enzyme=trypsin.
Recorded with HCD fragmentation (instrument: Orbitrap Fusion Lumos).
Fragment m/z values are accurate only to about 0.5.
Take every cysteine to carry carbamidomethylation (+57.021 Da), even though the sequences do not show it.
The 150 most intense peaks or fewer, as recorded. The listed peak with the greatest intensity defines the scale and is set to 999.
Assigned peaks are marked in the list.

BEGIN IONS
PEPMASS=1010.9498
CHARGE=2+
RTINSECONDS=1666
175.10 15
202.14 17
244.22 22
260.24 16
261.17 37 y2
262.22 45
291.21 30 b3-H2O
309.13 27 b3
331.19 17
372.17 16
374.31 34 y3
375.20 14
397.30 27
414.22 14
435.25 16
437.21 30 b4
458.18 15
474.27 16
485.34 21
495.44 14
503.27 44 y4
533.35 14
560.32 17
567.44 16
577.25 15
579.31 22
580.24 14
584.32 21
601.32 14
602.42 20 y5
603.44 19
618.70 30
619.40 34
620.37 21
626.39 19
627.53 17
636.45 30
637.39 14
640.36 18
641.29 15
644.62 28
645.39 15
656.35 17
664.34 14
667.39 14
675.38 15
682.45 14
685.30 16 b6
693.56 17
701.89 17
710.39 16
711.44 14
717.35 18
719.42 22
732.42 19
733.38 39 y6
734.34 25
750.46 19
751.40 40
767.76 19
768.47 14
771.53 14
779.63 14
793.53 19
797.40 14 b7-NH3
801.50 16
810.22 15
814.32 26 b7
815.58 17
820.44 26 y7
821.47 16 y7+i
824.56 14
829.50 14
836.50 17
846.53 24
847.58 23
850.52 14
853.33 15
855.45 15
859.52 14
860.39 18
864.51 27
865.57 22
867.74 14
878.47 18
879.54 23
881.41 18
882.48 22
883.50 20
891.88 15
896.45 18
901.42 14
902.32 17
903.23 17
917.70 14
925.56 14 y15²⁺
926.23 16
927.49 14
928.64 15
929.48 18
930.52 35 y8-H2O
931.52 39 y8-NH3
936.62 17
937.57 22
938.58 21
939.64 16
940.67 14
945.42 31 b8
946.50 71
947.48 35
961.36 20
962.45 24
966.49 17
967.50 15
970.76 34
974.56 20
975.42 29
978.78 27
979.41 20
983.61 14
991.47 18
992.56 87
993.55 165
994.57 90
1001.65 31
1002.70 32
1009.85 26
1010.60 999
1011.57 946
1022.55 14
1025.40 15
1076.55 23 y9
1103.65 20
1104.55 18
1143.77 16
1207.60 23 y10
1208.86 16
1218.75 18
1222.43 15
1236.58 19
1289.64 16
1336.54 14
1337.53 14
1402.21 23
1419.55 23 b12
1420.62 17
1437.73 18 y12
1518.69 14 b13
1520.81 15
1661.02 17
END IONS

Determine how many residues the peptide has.
The peptide is 17 residues long.

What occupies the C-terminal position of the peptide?
K, that is, lysine.

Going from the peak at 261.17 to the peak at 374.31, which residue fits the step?
Peak-to-peak difference 113.14; matches leucine or isoleucine (L/I), residue mass 113.08.

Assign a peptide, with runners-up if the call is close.
GNHQM[+15.9949]TEMQQSMVEINK (0.99)

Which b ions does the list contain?
b3, b4, b6, b7, b8, b12 and b13.

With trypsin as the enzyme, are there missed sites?
No missed sites.

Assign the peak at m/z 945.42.
The ion b8 gives the peak at m/z 945.42; it corresponds to the first 8 residues (GNHQMTEM), charge 1+.

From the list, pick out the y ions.
y2, y3, y4, y5, y6, y7, y9, y10, y12 and y15.